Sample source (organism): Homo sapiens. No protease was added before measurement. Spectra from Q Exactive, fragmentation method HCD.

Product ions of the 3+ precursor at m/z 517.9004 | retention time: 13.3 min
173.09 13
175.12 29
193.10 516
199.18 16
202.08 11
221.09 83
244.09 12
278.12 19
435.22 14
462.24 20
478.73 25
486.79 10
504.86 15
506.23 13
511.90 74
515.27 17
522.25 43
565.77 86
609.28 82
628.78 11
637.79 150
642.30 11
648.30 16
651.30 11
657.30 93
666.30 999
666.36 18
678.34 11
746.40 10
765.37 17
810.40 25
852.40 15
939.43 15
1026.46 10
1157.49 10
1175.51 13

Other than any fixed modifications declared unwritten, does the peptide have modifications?
Modifications to report: none.

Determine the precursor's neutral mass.
Computed: 1550.679 Da. Method: (m/z − 1.00728) × 3.

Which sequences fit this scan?
GYGGSSSSSSYGSGRR (0.99)

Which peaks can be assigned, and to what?
y1 = 175.12, y8++ = 435.22, y9++ = 478.73, y10++ = 522.25, y11++ = 565.77, y12++ = 609.28, y13++ = 637.79, y14++ = 666.30, b2 = 221.09, b3 = 278.12, y5-NH3 = 515.27, y6-NH3 = 678.34, y7-NH3 = 765.37, y8-NH3 = 852.40, y9-NH3 = 939.43, y10-NH3 = 1026.46, y13-H2O++ = 628.78, y14-H2O++ = 657.30, a2 = 193.10, parent-H2O+++ = 511.90, internal-GGS = 202.08

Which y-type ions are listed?
y1, y8, y9, y10, y11, y12, y13 and y14.

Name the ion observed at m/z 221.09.
The m/z 221.09 peak is b2, meaning the first 2 residues (GY), charge 1+.

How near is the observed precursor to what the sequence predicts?
From the calculated m/z, 517.8976, an error of +5.4 ppm follows.

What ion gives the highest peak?
The ion observed at m/z 666.30 is y14++. It represents the last 14 residues (GGSSSSSSYGSGRR), charge 2+.